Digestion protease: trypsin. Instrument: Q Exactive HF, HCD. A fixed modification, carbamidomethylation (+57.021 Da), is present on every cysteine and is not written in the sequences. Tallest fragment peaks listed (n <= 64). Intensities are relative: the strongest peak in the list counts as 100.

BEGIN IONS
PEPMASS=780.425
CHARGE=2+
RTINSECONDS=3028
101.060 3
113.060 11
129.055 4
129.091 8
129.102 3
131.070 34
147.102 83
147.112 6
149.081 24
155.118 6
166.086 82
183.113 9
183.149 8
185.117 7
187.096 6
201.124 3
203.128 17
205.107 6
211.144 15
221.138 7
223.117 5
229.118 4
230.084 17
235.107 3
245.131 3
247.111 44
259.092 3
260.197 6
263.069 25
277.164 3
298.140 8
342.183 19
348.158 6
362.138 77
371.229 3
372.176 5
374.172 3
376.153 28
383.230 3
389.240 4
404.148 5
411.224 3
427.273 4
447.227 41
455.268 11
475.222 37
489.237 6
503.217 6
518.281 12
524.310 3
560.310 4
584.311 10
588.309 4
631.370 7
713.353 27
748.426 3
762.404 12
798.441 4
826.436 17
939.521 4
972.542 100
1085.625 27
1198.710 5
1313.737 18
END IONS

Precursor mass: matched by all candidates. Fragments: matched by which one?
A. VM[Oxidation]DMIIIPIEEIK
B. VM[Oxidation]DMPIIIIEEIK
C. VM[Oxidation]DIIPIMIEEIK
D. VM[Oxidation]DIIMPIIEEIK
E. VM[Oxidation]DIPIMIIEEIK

Which one? C, VM[Oxidation]DIIPIMIEEIK.

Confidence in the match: 99%
Interpreted peaks:
* 972.542 = y8
* 362.138 = b3
* 247.111 = b2
* 447.227 = a4
* 475.222 = b4
* 376.153 = internal M[Oxidation]DI
* 1085.625 = y9
* 713.353 = internal PIMIEE
* 342.183 = internal PIM
* 1313.737 = y11
* 762.404 = y6
* 518.281 = y4
* 455.268 = internal IPIM
* 584.311 = internal PIMIE
* 183.113 = b2-CH4SO
* 298.140 = b3-CH4SO
* 631.370 = y5
* 489.237 = internal M[Oxidation]DII
* 503.217 = internal MIEE
* 260.197 = y2
* 147.112 = y1
* 1198.710 = y10
* 372.176 = internal IEE
* 560.310 = a5
* 389.240 = y3
* 588.309 = b5
* 798.441 = b7
* 371.229 = y3-H2O
* 524.310 = b5-CH4SO
* 748.426 = precursor-CH4SO^2+
* 374.172 = internal MIE
* 411.224 = b4-CH4SO
* 129.102 = y1-H2O